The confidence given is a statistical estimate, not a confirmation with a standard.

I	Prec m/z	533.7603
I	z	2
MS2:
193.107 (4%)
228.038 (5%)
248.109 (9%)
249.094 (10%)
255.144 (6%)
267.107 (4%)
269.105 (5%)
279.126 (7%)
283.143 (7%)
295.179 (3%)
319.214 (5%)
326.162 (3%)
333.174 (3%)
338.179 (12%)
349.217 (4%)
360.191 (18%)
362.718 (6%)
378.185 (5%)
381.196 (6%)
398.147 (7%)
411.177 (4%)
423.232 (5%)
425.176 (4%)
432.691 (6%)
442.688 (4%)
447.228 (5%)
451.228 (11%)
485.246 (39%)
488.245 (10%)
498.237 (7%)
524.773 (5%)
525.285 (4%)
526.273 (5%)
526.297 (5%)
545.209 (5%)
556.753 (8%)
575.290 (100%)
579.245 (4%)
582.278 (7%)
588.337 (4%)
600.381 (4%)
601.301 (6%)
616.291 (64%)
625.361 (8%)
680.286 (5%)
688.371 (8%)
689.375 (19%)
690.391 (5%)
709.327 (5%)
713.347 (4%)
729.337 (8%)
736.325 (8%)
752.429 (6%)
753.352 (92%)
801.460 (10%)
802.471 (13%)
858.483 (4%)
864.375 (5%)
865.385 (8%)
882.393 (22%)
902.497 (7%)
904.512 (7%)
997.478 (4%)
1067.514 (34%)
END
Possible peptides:
1) AIEHMFYR [firm]
Modifications: none; Chemical formula: C49H71N13O12S; Monoisotopic mass: 1065.5066 Da; Mass error: -0.5 ppm; Measured neutral mass: 1065.506 Da; Residues the ladder does not order: Y7-R8
Fragment assignments: y2 (338.18); internal-EHM (398.15); a4 (423.23); y6-H2O 2+ (432.69); b4 (451.23); y3 (485.25); y7 2+ (498.24); b5 (582.28); y4 (616.29); b6 (729.34); y5-NH3 (736.33); y5 (753.35); y6-H2O (864.38); y6 (882.39)

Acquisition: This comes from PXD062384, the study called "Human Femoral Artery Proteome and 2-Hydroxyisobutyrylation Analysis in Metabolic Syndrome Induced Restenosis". Material from Homo sapiens was analysed. Digestion enzyme: trypsin. These spectra were measured on timsTOF Pro. Fragments with a clear isotope pattern were recalculated as singly charged ions.